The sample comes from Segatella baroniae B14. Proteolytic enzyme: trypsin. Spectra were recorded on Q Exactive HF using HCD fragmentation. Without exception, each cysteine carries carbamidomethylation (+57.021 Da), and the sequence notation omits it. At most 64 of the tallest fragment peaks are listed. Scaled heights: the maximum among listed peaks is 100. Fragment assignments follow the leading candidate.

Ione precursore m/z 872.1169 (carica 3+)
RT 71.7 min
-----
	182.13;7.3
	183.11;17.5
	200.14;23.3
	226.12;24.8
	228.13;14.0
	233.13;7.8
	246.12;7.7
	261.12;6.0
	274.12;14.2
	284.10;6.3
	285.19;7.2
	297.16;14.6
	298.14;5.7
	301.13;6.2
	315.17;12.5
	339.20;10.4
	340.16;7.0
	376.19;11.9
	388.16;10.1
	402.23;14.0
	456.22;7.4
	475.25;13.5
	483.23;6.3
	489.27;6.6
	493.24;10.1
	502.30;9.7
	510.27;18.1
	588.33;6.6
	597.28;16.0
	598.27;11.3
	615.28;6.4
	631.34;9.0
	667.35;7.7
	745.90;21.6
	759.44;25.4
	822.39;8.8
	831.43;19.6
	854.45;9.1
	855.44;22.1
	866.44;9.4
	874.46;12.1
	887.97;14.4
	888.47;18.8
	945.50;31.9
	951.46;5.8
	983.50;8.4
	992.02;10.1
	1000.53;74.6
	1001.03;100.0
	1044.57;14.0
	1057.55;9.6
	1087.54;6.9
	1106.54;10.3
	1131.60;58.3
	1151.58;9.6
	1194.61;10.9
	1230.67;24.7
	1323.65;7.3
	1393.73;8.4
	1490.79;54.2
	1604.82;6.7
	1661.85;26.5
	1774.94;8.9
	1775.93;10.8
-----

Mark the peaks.
200.14 = a2, 226.12 = int PQ, 228.13 = b2, 233.13 = int PY-CO, 246.12 = int SW-CO, 261.12 = int PY, 274.12 = int SW, 297.16 = b3-H2O, 301.13 = int WN, 315.17 = b3, 339.20 = int PQI, 340.16 = int NPQ, 388.16 = int SWN, 483.23 = b4-H2O, 502.30 = y4, 510.27 = int PQIGN, 597.28 = b5-H2O, 615.28 = b5, 631.34 = y5, 745.90 = y13^2, 759.44 = y6, 822.39 = b7-H2O, 831.43 = y15^2, 866.44 = precursor-NH3^3, 874.46 = y7, 887.97 = y16^2, 888.47 = y16^2 isotope, 945.50 = y8, 983.50 = b18-H2O^2, 992.02 = y18-NH3^2, 1000.53 = y18^2, 1001.03 = y18^2 isotope, 1044.57 = y9, 1057.55 = y19^2, 1106.54 = b10-H2O, 1131.60 = y10, 1230.67 = y11, 1393.73 = y12, 1490.79 = y13, 1604.82 = y14, 1661.85 = y15, 1774.94 = y16

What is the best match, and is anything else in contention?
QVSWNPQIGNPYVSVADKELVDR
Reliability: 0.99
Next best: none in contention